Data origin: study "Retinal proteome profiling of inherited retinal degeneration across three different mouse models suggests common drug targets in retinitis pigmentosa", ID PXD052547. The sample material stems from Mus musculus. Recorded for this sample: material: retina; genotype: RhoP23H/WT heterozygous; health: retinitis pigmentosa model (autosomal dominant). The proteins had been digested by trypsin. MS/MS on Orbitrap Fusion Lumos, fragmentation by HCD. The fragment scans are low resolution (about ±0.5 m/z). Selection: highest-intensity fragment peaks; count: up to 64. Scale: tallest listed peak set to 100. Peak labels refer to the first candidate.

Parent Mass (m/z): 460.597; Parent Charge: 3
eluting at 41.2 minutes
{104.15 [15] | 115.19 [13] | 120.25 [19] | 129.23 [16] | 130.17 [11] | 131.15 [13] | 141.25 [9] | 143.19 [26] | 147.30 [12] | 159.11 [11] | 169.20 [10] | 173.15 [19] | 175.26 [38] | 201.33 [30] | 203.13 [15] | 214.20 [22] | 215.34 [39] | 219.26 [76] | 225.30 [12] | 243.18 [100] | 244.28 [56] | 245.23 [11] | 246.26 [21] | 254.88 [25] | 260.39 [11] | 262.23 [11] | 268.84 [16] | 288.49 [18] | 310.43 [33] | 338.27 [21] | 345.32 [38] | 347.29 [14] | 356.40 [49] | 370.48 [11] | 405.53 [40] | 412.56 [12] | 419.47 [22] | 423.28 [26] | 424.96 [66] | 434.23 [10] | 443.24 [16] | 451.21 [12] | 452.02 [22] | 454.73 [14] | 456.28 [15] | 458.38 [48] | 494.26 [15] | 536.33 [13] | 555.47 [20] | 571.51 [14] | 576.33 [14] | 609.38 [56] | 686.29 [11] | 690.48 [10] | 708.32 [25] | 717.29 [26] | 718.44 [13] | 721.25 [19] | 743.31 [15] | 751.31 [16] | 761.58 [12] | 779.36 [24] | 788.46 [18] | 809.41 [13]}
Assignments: 175.26 (y(1)), 246.26 (y(2)), 345.32 (y(3)), 458.38 (y(4)), 571.51 (y(5)), 423.28 (b(3)), 536.33 (b(4)), 268.84 (b(4)^2), 809.41 (b(7)), 405.53 (b(7)^2), 129.23 (a(1)), 609.38 (a(5)), 454.73 (p-H2O^3)
Ranking:
1. RHEITGDILVAR (prob. 99%)
Mods: none | Molecular formula: C59H102N20O18 | Theoretical neutral mass: 1378.7681 Da | Bond coverage: 7 of 11 | Taxon: Mus musculus | Measured neutral mass: 1378.769 Da | Stretches of unproven order: R1-E3, T5-D7